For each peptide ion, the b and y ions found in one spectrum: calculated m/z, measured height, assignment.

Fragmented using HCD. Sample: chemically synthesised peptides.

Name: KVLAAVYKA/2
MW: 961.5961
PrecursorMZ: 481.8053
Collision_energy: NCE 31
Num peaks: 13
218.150 59 y2
228.171 17 b2
341.255 10 b3
381.213 48 y3
412.292 7 b4
480.282 14 y4
483.329 21 b5
551.319 24 y5
582.397 41 b6
622.356 31 y6
735.440 100 y7
745.461 38 b7
834.508 38 y8

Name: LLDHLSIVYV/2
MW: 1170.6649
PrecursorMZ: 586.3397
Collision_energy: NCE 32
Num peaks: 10
118.086 30 y1
227.175 5 b2
281.150 100 y2
342.202 6 b3
479.261 30 b4
592.345 40 b5
679.377 62 b6
792.461 58 b7
891.530 89 b8
1054.593 8 b9

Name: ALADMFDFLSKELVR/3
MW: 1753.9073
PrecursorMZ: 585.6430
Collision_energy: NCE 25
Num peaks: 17
175.119 2 y1
185.128 23 b2
256.166 3 b3
366.224 1 y6²⁺
371.193 2 b4
496.300 2 y8²⁺
516.314 1 y4
553.814 2 y9²⁺
627.348 8 y10²⁺
644.409 2 y5
692.868 12 y11²⁺
731.441 3 y6
750.382 26 y12²⁺
785.900 100 y13²⁺
842.442 3 y14²⁺
844.525 2 y7
991.594 2 y8

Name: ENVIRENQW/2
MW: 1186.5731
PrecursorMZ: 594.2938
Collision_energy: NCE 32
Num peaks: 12
205.097 53 y1
244.093 69 b2
333.156 8 y2
343.161 24 b3
492.249 22 b8²⁺
612.346 13 b5
732.342 63 y5
741.389 10 b6
845.426 100 y6
855.432 46 b7
944.495 66 y7
983.490 60 b8

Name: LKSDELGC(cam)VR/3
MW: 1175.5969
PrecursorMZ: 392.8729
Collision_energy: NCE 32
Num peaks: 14
175.119 17 y1
217.613 3 y3²⁺
242.186 5 b2
246.123 1 y4²⁺
274.187 16 y2
329.218 1 b3
434.218 17 y3
444.245 4 b4
491.239 100 y4
532.264 1 y9²⁺
573.288 10 b5
604.324 9 y5
733.366 1 y6
935.425 1 y8